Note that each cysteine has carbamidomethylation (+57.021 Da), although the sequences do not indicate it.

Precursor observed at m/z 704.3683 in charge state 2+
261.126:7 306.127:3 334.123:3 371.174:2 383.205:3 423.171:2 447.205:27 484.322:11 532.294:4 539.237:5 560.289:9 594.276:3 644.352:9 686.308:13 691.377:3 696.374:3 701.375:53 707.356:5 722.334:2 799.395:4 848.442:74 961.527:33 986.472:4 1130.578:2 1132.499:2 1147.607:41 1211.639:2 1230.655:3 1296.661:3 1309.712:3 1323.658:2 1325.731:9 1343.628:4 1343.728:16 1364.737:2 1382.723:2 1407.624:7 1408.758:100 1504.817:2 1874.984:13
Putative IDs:
* LM[+15.9949]WLFGCPLVR: 0.99
Molecular formula: C66H102N16O14S2
Mass error: +1.3 ppm
Cleavages seen: 6 of 10
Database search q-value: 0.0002
Peaks accounted for: 484.322 y4; 644.352 y5; 701.375 y6; 848.442 y7; 961.527 y8; 1147.607 y9; 261.126 b2; 447.205 b3; 560.289 b4; 707.356 b5; 1130.578 y9-NH3; 383.205 b3-CH4SO; 532.294 a4; 306.127 int(M[+15.9949]W-CO); 334.123 int(M[+15.9949]W); 371.174 int(CPL); 594.276 int(M[+15.9949]WLF)

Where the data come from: Organism of origin: Mus musculus. The sample: treatment: proximity-dependent biotinylation of Lima1 interactors; extract: anti-biotin antibody enrichment of biotinylated peptides. Proteolysis was carried out with trypsin. Source instrument: timsTOF Pro. Fragments with a clear isotope pattern were recalculated as singly charged ions.